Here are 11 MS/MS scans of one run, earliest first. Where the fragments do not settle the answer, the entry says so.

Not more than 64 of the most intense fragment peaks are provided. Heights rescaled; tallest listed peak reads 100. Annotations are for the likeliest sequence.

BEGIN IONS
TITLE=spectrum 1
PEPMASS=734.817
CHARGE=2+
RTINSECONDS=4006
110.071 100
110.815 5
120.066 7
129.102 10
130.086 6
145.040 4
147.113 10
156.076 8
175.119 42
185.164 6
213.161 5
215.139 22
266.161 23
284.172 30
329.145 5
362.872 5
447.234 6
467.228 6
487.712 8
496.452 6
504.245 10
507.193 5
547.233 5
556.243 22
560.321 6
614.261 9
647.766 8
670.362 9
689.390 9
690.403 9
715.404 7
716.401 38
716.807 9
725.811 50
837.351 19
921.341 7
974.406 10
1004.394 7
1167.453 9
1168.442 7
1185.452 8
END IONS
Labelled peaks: 110.071 (H immonium); 725.811 (parent-H2O²⁺); 284.172 (y_2); 266.161 (y_2-H2O); 556.243 (y_8²⁺); 215.139 (a_2); 837.351 (y_6); 147.113 (y_1); 974.406 (y_7); 129.102 (y_1-H2O); 614.261 (b_5-H2O); 1167.453 (b_9-H2O); 1185.452 (b_9); 487.712 (y_7²⁺); 1004.394 (b_8-H2O); 921.341 (b_7); 130.086 (y_1-NH3); 447.234 (y_3); 547.233 (y_8-H2O²⁺)
Putative peptide: EIDHHC[Carbamidomethyl]ETYHK
Probability correct: 98%
Intensity explained: 63%; Protein's organism: Helicobacter pylori; Order not shown by the fragments: E1-D3, C6-E7

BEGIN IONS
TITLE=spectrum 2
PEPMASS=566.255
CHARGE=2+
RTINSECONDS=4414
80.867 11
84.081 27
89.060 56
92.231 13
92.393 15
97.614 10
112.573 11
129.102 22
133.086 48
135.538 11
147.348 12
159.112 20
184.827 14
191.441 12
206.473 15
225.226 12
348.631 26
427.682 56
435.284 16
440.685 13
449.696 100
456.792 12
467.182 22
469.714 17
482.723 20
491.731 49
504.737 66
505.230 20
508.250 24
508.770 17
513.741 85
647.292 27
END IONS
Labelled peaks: none made
Putative peptide: unassigned

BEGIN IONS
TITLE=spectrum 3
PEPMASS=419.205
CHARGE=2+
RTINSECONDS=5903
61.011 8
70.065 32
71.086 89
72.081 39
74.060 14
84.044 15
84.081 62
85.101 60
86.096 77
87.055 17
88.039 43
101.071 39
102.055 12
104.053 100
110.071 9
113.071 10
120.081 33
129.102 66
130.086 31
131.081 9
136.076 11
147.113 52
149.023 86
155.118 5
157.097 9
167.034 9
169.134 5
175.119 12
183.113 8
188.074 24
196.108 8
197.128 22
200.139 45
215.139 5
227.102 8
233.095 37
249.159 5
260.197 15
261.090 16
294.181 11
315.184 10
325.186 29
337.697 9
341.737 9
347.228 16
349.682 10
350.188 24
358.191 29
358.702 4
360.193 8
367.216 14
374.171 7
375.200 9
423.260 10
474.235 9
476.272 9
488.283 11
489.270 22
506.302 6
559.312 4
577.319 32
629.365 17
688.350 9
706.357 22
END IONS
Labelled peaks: 104.053 (M immonium); 86.096 (L/I immonium); 129.102 (y_1-H2O); 84.081 (K-NH3 immonium); 147.113 (y_1); 233.095 (a_2); 577.319 (y_5); 130.086 (y_1-NH3); 706.357 (y_6); 347.228 (y_3); 261.090 (b_2); 84.044 (E-H2O immonium); 260.197 (y_2); 74.060 (T immonium); 102.055 (E immonium); 476.272 (y_4); 688.350 (y_6-H2O); 559.312 (y_5-H2O)
Putative peptide: METESLK
Probability correct: 98%
Intensity explained: 40%; Order not shown by the fragments: none

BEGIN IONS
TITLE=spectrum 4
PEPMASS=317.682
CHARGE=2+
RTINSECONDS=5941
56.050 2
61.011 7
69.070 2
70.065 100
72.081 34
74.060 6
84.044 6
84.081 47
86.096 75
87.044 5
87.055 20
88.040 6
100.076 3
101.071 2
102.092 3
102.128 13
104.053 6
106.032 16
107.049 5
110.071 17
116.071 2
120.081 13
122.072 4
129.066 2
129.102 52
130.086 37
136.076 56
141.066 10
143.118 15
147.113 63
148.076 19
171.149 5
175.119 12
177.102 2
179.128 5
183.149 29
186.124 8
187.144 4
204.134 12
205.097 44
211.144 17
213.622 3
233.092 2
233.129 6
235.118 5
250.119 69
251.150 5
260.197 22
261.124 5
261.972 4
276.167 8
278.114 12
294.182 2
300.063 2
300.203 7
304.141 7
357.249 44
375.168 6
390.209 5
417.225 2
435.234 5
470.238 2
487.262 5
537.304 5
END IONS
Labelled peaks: none made
Putative peptide: unassigned

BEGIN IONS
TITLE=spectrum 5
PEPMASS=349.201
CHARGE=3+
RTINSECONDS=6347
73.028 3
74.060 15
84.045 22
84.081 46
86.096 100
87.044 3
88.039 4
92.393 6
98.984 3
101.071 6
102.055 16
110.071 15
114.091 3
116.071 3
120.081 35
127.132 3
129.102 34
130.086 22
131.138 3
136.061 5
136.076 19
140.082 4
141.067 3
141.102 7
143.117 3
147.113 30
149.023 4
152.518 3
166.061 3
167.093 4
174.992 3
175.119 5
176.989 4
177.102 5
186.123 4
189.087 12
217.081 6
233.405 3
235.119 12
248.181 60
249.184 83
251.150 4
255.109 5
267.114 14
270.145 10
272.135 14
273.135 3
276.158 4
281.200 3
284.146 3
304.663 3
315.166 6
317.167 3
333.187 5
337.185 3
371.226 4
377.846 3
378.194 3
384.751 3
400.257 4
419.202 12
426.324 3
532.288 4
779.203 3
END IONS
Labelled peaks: none made
Putative peptide: unidentified

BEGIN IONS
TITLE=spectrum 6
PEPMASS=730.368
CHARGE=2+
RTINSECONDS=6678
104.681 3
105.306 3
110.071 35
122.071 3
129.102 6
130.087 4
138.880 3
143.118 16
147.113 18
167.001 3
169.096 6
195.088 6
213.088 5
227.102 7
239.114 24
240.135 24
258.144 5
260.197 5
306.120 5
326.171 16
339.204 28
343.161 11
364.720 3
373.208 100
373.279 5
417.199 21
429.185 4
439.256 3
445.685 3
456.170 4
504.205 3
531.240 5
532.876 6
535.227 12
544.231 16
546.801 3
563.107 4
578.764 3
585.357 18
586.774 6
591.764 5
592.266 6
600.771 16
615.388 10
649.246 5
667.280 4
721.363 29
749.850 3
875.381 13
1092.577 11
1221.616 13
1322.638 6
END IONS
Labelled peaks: none made
Putative peptide: not identified

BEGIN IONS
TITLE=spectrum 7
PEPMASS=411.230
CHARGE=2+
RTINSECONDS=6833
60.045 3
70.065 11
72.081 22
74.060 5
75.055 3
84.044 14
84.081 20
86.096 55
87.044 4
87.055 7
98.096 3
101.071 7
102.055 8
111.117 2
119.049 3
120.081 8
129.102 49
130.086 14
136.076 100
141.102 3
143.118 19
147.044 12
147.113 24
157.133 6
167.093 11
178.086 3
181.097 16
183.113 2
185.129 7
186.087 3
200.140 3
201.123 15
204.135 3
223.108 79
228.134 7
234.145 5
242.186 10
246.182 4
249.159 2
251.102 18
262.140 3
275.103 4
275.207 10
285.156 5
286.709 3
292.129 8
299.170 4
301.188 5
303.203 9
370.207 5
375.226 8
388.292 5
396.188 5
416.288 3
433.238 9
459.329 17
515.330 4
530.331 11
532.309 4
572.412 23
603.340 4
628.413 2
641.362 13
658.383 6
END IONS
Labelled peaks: 136.076 (Y immonium); 86.096 (L/I immonium); 129.102 (y_1-H2O); 147.113 (y_1); 72.081 (V immonium); 84.081 (K-NH3 immonium); 130.086 (y_1-NH3); 84.044 (Q-NH3 immonium); 641.362 (y_6-NH3); 530.331 (y_5); 303.203 (y_3); 292.129 (b_2); 101.071 (Q immonium); 87.055 (N immonium); 658.383 (y_6); 285.156 (int NIG); 275.103 (b_2-NH3); 246.182 (y_2); 416.288 (y_4)
Putative peptide: YQNIGVK
Probability correct: 95%
Intensity explained: 49%; Order not shown by the fragments: none

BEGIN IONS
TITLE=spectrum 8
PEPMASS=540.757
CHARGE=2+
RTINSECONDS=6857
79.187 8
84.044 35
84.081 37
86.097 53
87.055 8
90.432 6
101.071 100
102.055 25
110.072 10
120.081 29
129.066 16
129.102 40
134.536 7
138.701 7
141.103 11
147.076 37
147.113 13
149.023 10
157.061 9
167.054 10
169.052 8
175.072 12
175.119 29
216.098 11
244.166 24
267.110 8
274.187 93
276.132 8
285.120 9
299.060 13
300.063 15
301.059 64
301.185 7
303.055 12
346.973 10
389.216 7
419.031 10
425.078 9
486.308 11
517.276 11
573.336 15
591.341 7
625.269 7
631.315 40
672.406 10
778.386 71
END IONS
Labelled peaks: 101.071 (Q immonium); 274.187 (y_2); 778.386 (y_6); 631.315 (y_5); 147.076 (a_2); 84.044 (Q-NH3 immonium); 175.119 (y_1); 120.081 (F immonium); 175.072 (b_2); 517.276 (y_4); 285.120 (b_3-H2O); 157.061 (b_2-H2O); 87.055 (N immonium); 389.216 (y_3)
Putative peptide: SSQFNQDVR
Probability correct: 99%
Intensity explained: 49%; Order not shown by the fragments: none

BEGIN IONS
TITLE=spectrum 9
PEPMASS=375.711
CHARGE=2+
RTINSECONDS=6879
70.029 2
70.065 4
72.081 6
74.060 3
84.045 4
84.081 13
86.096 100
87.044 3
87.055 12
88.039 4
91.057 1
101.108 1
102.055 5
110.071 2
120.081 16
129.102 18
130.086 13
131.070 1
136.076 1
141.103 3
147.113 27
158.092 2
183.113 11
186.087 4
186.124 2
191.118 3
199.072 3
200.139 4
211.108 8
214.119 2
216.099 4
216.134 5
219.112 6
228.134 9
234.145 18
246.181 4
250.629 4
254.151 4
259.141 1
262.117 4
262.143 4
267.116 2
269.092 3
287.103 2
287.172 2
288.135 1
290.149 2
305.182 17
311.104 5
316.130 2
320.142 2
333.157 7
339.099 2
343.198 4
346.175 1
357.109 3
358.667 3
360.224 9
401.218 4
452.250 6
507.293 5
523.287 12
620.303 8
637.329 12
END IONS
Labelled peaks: 86.096 (L/I immonium); 147.113 (y_1); 129.102 (y_1-H2O); 234.145 (y_2); 305.182 (y_3); 120.081 (F immonium); 130.086 (y_1-NH3); 84.081 (K-NH3 immonium); 637.329 (y_6); 523.287 (y_5); 87.055 (N immonium); 228.134 (b_2); 211.108 (b_2-NH3); 620.303 (y_6-NH3); 333.157 (int NAF); 452.250 (y_4); 219.112 (int AF); 216.134 (y_2-H2O); 186.087 (int NA); 200.139 (a_2); 191.118 (int AF-CO); 287.172 (y_3-H2O); 290.149 (int AFA); 158.092 (int NA-CO); 101.108 (K immonium)
Putative peptide: LNAFASK
Probability correct: 98%
Intensity explained: 71%; Order not shown by the fragments: none

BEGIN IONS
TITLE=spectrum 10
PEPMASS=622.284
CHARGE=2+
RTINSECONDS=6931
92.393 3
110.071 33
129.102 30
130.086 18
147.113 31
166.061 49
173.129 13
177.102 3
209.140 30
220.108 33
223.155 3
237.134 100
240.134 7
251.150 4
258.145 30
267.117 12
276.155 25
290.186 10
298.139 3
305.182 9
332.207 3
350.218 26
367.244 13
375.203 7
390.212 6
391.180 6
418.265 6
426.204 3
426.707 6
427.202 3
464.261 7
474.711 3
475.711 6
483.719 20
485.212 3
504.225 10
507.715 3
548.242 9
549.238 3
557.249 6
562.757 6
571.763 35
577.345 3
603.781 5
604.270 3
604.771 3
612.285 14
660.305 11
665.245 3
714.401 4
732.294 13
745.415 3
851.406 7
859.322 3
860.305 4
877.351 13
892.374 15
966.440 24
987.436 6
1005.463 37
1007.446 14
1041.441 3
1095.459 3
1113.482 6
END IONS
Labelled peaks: none made
Putative peptide: no confident match

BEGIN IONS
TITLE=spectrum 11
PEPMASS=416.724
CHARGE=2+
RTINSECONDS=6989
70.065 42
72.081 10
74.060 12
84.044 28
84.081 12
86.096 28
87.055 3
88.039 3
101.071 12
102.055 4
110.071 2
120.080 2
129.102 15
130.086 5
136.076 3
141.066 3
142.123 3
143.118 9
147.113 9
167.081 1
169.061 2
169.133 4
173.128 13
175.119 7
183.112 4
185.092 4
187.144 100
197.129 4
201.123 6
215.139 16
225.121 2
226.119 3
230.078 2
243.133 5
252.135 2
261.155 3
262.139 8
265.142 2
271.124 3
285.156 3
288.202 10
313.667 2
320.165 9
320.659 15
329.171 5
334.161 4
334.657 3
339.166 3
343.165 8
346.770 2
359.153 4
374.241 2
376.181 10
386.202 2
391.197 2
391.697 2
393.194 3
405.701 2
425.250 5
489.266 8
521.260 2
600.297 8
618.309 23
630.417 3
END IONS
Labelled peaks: 187.144 (a_2); 84.044 (E-H2O immonium); 86.096 (L/I immonium); 618.309 (y_5); 215.139 (b_2); 129.102 (y_1-H2O); 74.060 (a_1); 84.081 (K-NH3 immonium); 376.181 (y_3); 147.113 (y_1); 600.297 (y_5-H2O); 489.266 (y_4); 262.139 (y_2); 130.086 (y_1-NH3); 243.133 (int IE); 197.129 (b_2-H2O); 359.153 (y_3-NH3); 102.055 (E immonium); 87.055 (N immonium); 88.039 (D immonium); 230.078 (int ND); 225.121 (int IE-H2O)
Putative peptide: TIELNDK
Probability correct: 90%
Intensity explained: 57%; Order not shown by the fragments: T1-I2

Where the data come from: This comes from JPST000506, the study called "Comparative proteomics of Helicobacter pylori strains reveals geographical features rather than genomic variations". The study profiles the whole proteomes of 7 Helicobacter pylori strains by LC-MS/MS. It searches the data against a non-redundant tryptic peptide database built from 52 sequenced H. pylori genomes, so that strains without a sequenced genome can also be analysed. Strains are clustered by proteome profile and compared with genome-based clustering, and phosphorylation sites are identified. Recorded for this sample: organism: Helicobacter pylori. Digested with trypsin.